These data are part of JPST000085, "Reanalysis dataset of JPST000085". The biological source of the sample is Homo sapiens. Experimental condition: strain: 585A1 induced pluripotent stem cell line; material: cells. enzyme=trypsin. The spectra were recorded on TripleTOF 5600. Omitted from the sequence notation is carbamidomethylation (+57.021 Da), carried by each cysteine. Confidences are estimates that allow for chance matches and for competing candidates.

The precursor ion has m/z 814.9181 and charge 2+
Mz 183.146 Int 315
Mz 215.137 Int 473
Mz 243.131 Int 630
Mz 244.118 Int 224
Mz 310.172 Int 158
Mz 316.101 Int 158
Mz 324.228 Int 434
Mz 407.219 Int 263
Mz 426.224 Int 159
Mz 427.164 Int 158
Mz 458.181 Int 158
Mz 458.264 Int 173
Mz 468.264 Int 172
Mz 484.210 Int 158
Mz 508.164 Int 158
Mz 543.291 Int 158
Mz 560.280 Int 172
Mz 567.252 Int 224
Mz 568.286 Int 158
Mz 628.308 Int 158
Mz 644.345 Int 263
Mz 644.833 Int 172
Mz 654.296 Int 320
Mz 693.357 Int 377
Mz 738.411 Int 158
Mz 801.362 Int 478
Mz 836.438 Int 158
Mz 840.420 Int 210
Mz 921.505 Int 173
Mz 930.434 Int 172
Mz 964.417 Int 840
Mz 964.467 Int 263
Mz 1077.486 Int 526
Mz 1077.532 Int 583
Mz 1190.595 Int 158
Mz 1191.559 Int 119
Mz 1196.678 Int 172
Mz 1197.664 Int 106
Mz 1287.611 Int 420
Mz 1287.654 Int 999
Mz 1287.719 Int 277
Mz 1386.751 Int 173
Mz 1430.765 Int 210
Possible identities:
1. ELVPLLYFSCPYK, probability 0.99
Elemental formula: C79H117N15O20S; Theoretical neutral mass: 1627.8320 Da; Backbone bonds with an ion: 8 of 12; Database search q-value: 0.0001; Protein match: Protein virilizer homolog (VIRMA, Q69YN4); Position in protein: 344-356
Annotated peaks: {"215.137": "a2", "243.131": "b2", "310.172": "y2", "324.228": "int(PLL)", "567.252": "y4", "654.296": "y5", "801.362": "y6", "964.417": "y7", "1190.595": "y9", "1287.654": "y10"}